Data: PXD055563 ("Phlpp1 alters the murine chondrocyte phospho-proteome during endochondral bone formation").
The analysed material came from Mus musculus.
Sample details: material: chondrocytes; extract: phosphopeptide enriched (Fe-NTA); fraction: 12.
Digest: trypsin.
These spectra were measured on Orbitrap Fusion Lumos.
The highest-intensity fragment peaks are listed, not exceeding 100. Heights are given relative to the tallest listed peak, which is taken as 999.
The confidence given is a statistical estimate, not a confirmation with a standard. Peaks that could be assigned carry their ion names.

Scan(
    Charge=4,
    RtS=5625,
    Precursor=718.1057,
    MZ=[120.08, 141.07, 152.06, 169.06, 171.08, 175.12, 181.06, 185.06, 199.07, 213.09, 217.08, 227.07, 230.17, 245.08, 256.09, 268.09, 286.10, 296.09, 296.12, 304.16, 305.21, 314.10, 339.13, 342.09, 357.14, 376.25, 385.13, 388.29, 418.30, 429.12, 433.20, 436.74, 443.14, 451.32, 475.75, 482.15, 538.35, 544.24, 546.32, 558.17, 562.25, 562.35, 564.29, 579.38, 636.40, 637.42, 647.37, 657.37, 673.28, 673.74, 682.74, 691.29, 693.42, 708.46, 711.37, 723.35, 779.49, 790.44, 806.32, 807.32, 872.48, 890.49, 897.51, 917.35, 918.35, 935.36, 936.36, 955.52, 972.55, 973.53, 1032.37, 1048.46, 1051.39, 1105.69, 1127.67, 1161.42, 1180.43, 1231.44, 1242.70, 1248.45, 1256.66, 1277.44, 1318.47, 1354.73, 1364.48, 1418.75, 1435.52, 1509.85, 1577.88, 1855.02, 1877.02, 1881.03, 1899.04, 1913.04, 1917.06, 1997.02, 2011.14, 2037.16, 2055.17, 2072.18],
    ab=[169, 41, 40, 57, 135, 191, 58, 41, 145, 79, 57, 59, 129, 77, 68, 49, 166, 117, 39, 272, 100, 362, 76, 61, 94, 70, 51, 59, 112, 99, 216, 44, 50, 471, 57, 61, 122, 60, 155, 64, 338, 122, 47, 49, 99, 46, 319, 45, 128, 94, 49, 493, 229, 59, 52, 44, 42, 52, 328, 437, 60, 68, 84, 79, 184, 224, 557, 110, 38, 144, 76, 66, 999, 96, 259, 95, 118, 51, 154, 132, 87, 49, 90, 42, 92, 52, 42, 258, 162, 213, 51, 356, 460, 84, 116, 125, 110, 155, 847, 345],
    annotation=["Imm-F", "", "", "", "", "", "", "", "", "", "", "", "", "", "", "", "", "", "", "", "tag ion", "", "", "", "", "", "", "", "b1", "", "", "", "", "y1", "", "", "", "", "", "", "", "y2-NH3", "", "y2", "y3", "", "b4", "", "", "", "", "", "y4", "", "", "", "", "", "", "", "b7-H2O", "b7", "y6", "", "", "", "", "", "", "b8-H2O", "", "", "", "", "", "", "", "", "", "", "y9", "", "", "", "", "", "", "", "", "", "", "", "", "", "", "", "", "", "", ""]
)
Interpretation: [+304.2071]-IGGDAATTVNNNT[+79.9663]PDFGFGGQK[+304.2071]
Estimated confidence: low
Other possibilities: [+304.2071]-IGGDAAT[+79.9663]TVNNNTPDFGFGGQK[+304.2071] - very low; [+304.2071]-IGGDAATT[+79.9663]VNNNTPDFGFGGQK[+304.2071] - very low
From protein: Far upstream element-binding protein 2 (Khsrp, Q3U0V1)
Residues: 89-110
Taxon: Mus musculus
Neutral mass: 2868.394 Da